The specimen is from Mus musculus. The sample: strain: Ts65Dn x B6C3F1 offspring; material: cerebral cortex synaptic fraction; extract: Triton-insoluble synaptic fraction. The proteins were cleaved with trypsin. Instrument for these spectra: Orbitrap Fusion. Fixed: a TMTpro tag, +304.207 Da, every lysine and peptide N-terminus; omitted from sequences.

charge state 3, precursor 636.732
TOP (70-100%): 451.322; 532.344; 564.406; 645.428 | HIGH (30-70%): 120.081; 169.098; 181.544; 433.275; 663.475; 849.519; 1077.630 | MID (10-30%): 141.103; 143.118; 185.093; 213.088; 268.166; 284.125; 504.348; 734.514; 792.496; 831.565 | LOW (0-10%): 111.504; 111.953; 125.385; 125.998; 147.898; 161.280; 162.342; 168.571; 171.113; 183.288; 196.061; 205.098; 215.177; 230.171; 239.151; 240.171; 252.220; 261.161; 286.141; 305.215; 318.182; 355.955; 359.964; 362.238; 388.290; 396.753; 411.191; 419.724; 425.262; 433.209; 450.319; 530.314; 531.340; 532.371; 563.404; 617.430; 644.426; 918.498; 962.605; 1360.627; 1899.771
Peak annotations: y1 (451.32) | y2 (564.41) | y3 (663.48) | y4 (734.51) | y5 (831.57) | b1 (362.24) | b2 (433.28) | b3 (532.34) | b4 (645.43) | b5 (792.50) | b6 (849.52) | b7 (962.61) | b8 (1077.63) | a3 (504.35) | a4 (617.43) | internal PA-CO (141.10) | internal AV-CO (143.12) | internal PA (169.10) | internal AV (171.11) | internal DP-CO (185.09) | internal FG (205.10) | internal DP (213.09) | internal LF (261.16) | internal PAV (268.17) | internal DPA (284.13) | internal GLD (286.14) | internal LFG (318.18) | internal FGLD (433.21) | imm F (120.08) | tag ion (305.22)
Top candidate: GAVLFGLDPAVIK (confidence 99%)
Modified residues: only the fixed ones; Molecular formula: C78[13C]14H152N16[15N]4O22; Calculated monoisotopic mass: 1907.1741 Da; Share of listed intensity explained: 81%; From protein: Heat shock 70 kDa protein 12A (Hspa12a, Q8K0U4); Location: 517-529; Protein's organism: Mus musculus; Residues the ladder does not order: none